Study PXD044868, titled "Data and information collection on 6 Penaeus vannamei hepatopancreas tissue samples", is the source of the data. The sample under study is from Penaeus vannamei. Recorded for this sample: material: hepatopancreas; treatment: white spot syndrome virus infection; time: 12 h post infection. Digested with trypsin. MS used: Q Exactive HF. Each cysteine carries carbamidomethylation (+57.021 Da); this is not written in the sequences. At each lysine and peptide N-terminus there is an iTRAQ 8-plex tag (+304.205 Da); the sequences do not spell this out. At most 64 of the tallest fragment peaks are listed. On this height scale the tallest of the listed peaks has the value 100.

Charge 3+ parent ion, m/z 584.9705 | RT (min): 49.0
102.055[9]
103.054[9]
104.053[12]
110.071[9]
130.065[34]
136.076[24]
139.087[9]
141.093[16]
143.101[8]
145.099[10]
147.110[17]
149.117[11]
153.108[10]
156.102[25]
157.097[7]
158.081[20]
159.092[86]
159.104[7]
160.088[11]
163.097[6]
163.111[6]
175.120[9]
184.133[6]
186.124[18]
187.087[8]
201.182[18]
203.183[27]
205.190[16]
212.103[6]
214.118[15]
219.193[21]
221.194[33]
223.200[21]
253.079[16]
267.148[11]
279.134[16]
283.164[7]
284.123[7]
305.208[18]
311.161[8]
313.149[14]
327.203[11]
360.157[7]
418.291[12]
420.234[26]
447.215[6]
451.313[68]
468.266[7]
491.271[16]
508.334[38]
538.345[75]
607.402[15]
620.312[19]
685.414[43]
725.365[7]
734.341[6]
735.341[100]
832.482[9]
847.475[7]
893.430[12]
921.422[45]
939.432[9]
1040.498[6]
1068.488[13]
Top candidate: DAEDWFFSK (confidence 0.99)
Modified residues: only the fixed ones | Share of listed intensity explained: 44% | Species: Homo sapiens | Measured neutral mass: 1751.890 Da | Order taken from the database: none
Fragment annotation: 102.055 = imm E; 159.092 = imm W; 305.208 = whole tag; 420.234 = b1; 451.313 = y1; 491.271 = b2; 538.345 = y2; 620.312 = b3; 685.414 = y3; 735.341 = b4; 832.482 = y4; 921.422 = b5; 1068.488 = b6